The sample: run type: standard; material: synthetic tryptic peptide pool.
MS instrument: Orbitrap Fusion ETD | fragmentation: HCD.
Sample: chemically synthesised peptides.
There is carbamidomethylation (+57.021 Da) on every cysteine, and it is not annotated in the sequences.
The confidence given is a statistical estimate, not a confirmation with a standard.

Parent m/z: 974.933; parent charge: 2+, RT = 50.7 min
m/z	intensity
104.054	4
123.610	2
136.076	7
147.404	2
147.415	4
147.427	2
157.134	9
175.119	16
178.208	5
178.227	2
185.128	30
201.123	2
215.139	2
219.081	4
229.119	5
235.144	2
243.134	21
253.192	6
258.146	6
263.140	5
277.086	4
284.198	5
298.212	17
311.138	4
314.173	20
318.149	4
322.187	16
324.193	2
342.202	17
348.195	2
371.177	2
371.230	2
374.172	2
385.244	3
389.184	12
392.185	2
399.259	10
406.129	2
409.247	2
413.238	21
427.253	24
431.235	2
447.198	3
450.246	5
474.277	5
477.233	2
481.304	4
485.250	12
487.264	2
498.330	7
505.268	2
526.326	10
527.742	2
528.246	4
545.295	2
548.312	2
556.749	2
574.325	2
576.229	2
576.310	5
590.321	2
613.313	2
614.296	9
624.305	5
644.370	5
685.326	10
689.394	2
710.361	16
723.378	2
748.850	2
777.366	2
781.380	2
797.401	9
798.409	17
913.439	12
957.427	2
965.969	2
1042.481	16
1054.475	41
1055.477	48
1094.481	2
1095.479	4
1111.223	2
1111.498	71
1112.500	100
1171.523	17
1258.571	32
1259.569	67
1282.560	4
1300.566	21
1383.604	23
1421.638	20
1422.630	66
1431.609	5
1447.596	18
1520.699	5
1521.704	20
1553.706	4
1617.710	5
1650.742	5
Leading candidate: MSLGIM[+15.9949]EEEDLAEYFR
Assignment confidence: 0.99
Mods: oxidation on M6 | Theoretical neutral mass: 1947.8594 Da | Backbone bonds with an ion: 14 of 15 | Observed mass: 1947.851 Da | Order taken from the database: M1-S2
Peak annotations:
ion	m/z
M immonium	104.054
Y immonium	136.076
y(1)	175.119
b(2)	219.081
y(2)	322.187
b(4)-H2O	371.177
b(4)	389.184
y(3)	485.250
y(4)	614.296
y(5)	685.326
y(6)-NH3	781.380
y(6)	798.409
y(7)	913.439
y(8)	1042.481
y(9)	1171.523
y(10)-H2O	1282.560
y(10)	1300.566
y(11)-CH4SO	1383.604
y(11)	1447.596
y(13)-CH4SO	1553.706
y(13)	1617.710
Probably co-isolated: LALEVYFGPCSPYQFR/2 at m/z 973.98, with b(2) 185.128, b(3) 298.212, b(4) 427.253, y(3) 450.246, b(5) 526.326, y(4) 613.313, b(6) 689.394, y(5) 710.361, y(6) 797.401, y(7) 957.427, y(8) 1054.475, y(9) 1111.498, y(10) 1258.571, y(11) 1421.638, y(12) 1520.699